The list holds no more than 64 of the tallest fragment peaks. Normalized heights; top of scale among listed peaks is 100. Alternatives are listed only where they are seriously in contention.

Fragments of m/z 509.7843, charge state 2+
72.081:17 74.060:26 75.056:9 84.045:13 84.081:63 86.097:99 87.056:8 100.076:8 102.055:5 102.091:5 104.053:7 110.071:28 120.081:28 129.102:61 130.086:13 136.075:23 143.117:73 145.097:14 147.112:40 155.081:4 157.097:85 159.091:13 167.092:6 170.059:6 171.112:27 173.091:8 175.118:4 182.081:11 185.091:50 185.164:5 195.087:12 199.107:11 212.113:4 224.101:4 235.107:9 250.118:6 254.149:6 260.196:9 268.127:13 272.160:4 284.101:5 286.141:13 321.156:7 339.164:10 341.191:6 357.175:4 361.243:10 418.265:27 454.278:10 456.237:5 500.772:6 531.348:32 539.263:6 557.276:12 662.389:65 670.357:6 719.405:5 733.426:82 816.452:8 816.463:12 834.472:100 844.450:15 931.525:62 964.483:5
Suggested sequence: SPTAMLGTIK
Match confidence: 99%
Modifications: none; Molecular formula: C44H79N11O14S; Calculated monoisotopic mass: 1017.5529 Da; Organism: Flavobacterium johnsoniae; Precursor neutral mass: 1017.554 Da; Order taken from the database: none
Matched peaks:
72.081 17 unknown
74.060 26 Imm-T
75.056 9 unknown
84.045 13 unknown
84.081 63 Imm-K-NH3
86.097 99 Imm-L/I
87.056 8 unknown
100.076 8 unknown
102.055 5 unknown
102.091 5 unknown
104.053 7 Imm-M
110.071 28 unknown
120.081 28 unknown
129.102 61 y1-H2O
130.086 13 y1-NH3
136.075 23 unknown
143.117 73 internal-LG-CO
145.097 14 internal-TA-CO
147.112 40 y1
155.081 4 internal-TA-H2O
157.097 85 a2
159.091 13 unknown
167.092 6 unknown
170.059 6 unknown
171.112 27 internal-LG
173.091 8 internal-TA
175.118 4 unknown
182.081 11 unknown
185.091 50 b2
185.164 5 unknown
195.087 12 unknown
199.107 11 internal-PT
212.113 4 unknown
224.101 4 unknown
235.107 9 unknown
250.118 6 unknown
254.149 6 internal-LGT-H2O
260.196 9 y2
268.127 13 b3-H2O
272.160 4 internal-LGT
284.101 5 unknown
286.141 13 b3
321.156 7 unknown
339.164 10 b4-H2O
341.191 6 unknown
357.175 4 b4
361.243 10 y3
418.265 27 y4
454.278 10 unknown
456.237 5 unknown
500.772 6 precursor-H2O++
531.348 32 y5
539.263 6 unknown
557.276 12 unknown
662.389 65 y6
670.357 6 unknown
719.405 5 unknown
733.426 82 y7
816.452 8 unknown
816.463 12 y8-H2O
834.472 100 y8
844.450 15 unknown
931.525 62 y9
964.483 5 unknown

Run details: organism=Flavobacterium johnsoniae. Proteins were cut into peptides with trypsin. Data acquired on Q Exactive Plus. The peak lists were processed by MaxQuant, which moves fragments of known charge to their 1+ m/z.